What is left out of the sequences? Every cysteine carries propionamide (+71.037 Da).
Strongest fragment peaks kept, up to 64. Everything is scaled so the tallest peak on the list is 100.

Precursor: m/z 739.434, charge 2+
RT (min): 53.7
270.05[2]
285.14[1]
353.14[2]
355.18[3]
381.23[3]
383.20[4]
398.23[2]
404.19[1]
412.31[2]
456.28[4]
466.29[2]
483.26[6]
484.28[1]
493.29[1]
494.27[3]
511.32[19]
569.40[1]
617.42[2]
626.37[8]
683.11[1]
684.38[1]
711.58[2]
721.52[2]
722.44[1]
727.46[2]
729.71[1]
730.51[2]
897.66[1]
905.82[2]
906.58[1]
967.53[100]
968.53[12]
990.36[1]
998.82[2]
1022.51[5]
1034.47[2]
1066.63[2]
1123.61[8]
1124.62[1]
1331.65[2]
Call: ILQGVPADDIPVIK [99%]
Formula: C68H116N16O20; Explained intensity: 81%; Bond coverage: 7 of 13; Observed mass: 1476.853 Da
Matched peaks: 355.18 [b3] | 456.28 [y4] | 483.26 [a5] | 493.29 [b5-H2O] | 494.27 [b5-NH3] | 511.32 [b5] | 569.40 [y5] | 617.42 [y12-H2O(2+)] | 626.37 [y12(2+)] | 684.38 [y6] | 967.53 [y9] | 968.53 [y9 isotope] | 1022.51 [b10] | 1123.61 [y11] | 1124.62 [y11 isotope] | 1331.65 [b13]

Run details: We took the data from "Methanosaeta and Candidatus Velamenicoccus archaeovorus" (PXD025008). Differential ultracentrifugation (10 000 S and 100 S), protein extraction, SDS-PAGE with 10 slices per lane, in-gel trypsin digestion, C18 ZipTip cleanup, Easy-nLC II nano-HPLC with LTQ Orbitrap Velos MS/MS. Experimental condition: run type: fraction series; organism: Methanosaeta and Candidatus Velamenicoccus archaeovorus (enrichment culture); material: cells; medium: methanogenic medium with limonene as carbon source; fraction: gel slice 02. Protease used: trypsin. Fragmentation by CID; spectra measured on LTQ Orbitrap Velos. Fragment m/z values are accurate only to about 0.5.